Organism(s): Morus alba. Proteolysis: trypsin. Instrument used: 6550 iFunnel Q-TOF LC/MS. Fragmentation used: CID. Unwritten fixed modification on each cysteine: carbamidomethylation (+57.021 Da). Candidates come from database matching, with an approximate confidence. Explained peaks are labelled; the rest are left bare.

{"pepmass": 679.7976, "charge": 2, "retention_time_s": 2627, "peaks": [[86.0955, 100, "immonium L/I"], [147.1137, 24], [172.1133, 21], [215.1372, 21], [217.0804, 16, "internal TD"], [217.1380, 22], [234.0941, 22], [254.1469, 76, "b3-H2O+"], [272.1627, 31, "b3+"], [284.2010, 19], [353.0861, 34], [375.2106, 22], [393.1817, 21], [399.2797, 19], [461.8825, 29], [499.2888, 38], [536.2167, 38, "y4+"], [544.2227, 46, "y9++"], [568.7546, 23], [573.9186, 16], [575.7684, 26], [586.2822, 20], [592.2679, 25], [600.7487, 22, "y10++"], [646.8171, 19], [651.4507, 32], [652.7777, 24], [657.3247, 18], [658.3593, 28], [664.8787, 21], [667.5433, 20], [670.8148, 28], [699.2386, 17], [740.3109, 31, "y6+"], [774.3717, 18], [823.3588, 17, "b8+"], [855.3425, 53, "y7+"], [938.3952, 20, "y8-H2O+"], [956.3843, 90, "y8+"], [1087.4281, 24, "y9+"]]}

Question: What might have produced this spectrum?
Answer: ASIMTDGFNSCR
Est. probability: 99%

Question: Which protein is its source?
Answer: Glutamate--glyoxylate aminotransferase 2 (L484_027698, W9RCI8, Morus notabilis), residues 367 to 378.

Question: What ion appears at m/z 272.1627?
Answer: The ion at m/z 272.1627 is b3+, corresponding to the first 3 residues (ASI), charge 1+.